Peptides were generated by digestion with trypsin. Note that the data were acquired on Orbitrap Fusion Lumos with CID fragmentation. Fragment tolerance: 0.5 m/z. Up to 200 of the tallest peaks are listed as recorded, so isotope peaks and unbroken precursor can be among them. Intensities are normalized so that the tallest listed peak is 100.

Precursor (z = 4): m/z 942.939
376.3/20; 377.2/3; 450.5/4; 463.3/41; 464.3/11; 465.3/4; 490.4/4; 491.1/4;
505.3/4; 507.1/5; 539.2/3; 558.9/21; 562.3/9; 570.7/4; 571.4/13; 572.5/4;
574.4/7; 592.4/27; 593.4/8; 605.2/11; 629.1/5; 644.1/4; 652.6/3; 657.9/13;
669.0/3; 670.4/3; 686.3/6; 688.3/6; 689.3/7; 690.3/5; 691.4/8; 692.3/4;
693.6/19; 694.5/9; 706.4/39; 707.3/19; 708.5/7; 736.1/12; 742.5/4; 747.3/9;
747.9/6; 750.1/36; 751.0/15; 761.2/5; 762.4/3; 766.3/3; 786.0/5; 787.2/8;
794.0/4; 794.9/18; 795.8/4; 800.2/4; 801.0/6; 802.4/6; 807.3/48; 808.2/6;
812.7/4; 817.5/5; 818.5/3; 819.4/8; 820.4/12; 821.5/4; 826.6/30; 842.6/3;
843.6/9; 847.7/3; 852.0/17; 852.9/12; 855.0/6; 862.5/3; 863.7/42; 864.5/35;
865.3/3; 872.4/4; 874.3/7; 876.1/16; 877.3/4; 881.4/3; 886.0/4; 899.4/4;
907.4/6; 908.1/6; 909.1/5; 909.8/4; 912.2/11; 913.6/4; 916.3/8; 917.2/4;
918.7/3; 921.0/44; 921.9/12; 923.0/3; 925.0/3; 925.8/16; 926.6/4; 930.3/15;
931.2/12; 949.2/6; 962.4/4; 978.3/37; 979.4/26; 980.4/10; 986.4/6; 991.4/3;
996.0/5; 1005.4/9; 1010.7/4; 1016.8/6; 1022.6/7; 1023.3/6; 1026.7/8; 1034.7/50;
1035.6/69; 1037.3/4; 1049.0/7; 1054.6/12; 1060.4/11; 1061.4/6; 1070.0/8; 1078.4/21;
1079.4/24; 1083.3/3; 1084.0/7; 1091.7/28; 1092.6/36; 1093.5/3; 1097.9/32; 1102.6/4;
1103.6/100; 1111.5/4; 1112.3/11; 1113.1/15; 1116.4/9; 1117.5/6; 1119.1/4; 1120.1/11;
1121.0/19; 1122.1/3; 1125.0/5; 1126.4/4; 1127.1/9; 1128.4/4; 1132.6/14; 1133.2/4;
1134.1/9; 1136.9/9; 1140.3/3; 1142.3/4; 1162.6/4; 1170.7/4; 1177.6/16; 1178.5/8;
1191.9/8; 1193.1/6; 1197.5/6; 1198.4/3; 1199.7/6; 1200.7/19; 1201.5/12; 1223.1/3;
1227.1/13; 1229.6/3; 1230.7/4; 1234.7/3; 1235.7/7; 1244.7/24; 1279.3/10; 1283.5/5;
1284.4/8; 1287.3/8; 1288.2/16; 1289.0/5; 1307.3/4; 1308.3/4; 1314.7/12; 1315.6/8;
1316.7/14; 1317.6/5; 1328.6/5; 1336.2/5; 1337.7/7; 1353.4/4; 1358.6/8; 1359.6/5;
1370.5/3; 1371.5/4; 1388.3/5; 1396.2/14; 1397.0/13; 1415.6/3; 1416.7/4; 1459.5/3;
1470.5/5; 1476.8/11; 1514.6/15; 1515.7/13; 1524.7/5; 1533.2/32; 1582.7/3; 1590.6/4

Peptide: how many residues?
The peptide has 29 residues.

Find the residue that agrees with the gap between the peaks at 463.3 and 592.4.
The match is glutamate (E): gap 129.1, residue mass 129.0.

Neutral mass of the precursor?
It comes to 3767.727 Da, via (m/z − 1.00728) × 4.

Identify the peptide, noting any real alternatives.
[+229.1629]-EFHAGQIEDELNLNDINGC[+57.0215]SSGC[+57.0215]C[+57.0215]LNESK[+229.1629] (prob. 99%)

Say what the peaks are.
376.3 = y1+ | 377.2 = y1+ isotope | 463.3 = y2+ | 464.3 = y2+ isotope | 571.4 = b8++ | 574.4 = y3-H2O+ | 592.4 = y3+ | 593.4 = y3+ isotope | 693.6 = b10++ | 706.4 = y4+ | 707.3 = y4+ isotope | 750.1 = b11++ | 807.3 = b12++ | 819.4 = y5+ | 863.7 = b13++ | 899.4 = b6+ | 978.3 = b15++ | 1034.7 = b16++ | 1091.7 = b17++ | 1120.1 = b18++ | 1283.5 = y9+ | 1287.3 = b21++ | 1314.7 = y21++

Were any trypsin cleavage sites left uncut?
There are none.